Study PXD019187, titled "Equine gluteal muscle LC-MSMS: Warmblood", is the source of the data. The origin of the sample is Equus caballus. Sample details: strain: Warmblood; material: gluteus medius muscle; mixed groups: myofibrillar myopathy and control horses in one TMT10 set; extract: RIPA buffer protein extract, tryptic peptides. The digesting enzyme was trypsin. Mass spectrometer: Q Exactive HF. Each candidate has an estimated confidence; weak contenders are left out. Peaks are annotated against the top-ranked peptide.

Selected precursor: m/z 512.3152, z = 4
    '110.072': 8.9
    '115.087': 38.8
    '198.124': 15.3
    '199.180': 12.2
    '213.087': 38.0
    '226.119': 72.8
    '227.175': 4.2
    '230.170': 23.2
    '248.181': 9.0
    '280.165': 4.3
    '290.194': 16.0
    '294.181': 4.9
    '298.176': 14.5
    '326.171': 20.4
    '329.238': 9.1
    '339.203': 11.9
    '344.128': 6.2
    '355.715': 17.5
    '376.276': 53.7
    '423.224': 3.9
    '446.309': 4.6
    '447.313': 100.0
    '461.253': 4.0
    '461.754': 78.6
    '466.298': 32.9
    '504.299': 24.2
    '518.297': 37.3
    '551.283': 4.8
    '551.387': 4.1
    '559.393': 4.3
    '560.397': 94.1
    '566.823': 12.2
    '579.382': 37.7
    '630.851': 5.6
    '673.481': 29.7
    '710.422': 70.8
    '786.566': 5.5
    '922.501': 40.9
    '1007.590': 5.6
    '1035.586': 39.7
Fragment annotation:
- 376.276: y1 +K[TMT6plex]
- 447.313: y2 +A
- 560.397: y3 +L
- 673.481: y4 +I
- 786.566: y5 +I
- 329.238: b1 +[TMT6plex]-V
- 466.298: b2 +H
- 579.382: b3 +I
- 290.194: b3^2+
- 710.422: b4 +M
- 355.715: b4^2+
- 922.501: b6 +PD
- 461.754: b6^2+
- 1035.586: b7 +I
- 518.297: b7^2+
- 566.823: b8^2+ +P
- 630.851: b9^2+ +Q
- 551.387: a3
- 1007.590: a7
- 198.124: internal-PQ-CO
- 199.180: internal-II-CO
- 213.087: internal-PD
- 226.119: internal-PQ
- 227.175: internal-II
- 326.171: internal-PDI
- 339.203: internal-IPQ
- 344.128: internal-MPD
- 423.224: internal-PDIP
- 551.283: internal-PDIPQ
- 110.072: imm(H)
- 230.170: tag ion
Sequence: [TMT6plex]-VHIMPDIPQIILAK[TMT6plex] - 99%
Modifications: a TMT 6/10/11-plex tag on the N-terminus and a TMT 6/10/11-plex tag on K14
Calculated mass: 2045.2477 Da
Matched intensity: 89%
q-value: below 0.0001
Organism: Equus caballus
Measured neutral mass: 2045.232 Da